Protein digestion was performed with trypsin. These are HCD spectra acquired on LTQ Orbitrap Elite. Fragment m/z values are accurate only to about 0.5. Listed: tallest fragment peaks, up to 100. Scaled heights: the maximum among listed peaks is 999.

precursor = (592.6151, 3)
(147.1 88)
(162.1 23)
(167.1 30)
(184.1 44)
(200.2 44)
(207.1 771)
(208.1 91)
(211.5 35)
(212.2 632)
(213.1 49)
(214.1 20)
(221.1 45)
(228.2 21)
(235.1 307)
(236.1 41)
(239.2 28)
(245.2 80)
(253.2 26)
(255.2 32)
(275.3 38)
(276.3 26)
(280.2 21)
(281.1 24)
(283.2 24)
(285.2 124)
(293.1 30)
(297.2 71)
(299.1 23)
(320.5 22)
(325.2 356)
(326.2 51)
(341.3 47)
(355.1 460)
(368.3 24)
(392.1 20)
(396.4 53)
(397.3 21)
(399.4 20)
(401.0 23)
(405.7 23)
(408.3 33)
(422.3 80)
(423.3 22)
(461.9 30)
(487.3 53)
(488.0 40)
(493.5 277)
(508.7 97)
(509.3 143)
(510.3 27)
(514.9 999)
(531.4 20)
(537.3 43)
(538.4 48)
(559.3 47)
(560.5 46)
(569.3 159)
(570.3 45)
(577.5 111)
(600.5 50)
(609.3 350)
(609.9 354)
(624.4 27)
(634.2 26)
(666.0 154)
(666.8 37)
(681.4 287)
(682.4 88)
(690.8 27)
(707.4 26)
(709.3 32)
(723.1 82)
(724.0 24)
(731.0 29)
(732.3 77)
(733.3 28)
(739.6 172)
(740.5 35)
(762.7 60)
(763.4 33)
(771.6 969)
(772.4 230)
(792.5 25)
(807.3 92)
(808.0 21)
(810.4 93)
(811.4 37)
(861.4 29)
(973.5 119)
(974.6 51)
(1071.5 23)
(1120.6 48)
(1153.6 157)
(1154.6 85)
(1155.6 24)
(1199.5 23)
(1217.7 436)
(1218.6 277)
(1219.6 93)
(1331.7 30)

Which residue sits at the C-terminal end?
The residue is lysine (K).

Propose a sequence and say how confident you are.
YAPNIPM[Oxidation]YEGDSFKK (0.99)

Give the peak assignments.
147.1,y1 +K
275.3,y2 +K
422.3,y3 +F
509.3,y4 +S
624.4,y5 +D
681.4,y6 +G
810.4,y7 +E
973.5,y8 +Y
487.3,y8²⁺
325.2,y8³⁺
1120.6,y9 +M[Oxidation]
1217.7,y10 +P
609.3,y10²⁺
666.0,y11²⁺ +I
723.1,y12²⁺ +N
771.6,y13²⁺ +P
514.9,y13³⁺
807.3,y14²⁺ +A
235.1,b2 +YA
559.3,b5 +PNI
792.5,y7-H2O
207.1,a2
423.3,y3 isotope
510.3,y4 isotope
682.4,y6 isotope
811.4,y7 isotope
974.6,y8 isotope
1218.6,y10 isotope

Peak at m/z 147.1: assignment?
m/z 147.1, ion y1, the last residue (K), charge 1+.

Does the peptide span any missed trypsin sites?
No cut occurred after K14, so the count is 1.